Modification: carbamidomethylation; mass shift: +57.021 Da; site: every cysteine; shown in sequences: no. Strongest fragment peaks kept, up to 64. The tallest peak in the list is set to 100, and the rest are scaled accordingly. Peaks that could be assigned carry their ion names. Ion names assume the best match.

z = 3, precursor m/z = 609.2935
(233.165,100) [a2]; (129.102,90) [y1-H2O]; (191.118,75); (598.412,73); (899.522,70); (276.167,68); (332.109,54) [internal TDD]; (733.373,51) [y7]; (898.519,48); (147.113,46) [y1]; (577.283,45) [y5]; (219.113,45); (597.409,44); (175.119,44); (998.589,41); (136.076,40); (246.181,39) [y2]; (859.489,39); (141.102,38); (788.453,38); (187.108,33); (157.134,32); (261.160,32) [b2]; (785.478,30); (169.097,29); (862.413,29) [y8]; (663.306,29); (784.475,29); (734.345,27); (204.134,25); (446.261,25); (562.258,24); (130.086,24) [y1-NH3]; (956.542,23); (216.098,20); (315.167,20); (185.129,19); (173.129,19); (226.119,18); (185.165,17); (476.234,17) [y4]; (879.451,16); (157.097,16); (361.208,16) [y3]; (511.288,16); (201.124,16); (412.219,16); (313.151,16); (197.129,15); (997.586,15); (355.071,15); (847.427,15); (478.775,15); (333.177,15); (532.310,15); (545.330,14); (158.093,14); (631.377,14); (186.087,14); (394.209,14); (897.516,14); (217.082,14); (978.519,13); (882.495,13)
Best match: IFTNTANAMEGVTDDVK
Est. probability: 99%
Mods: none
Chemical formula: C77H124N20O29S
Calculated monoisotopic mass: 1824.8564 Da
Matched intensity: 28%
Bond coverage: 8 of 16
Observed mass: 1824.859 Da
Probable co-eluting peptide: GVMNGIHAVVLATGNDTR (3+), giving b2 (157.097), y1 (175.119), y2 (276.167), y5 (562.258), y6 (663.306), y7 (734.345), y8 (847.427), b9 (879.451), b10 (978.519)

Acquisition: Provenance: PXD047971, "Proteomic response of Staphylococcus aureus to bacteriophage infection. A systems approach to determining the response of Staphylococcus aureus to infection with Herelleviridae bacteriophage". Derived from Staphylococcus aureus. Sample conditions: strain: SA191REV (sequence type 239); material: cells; medium: LB. Peptides were produced with trypsin as the protease. The instrument was Q Exactive HF.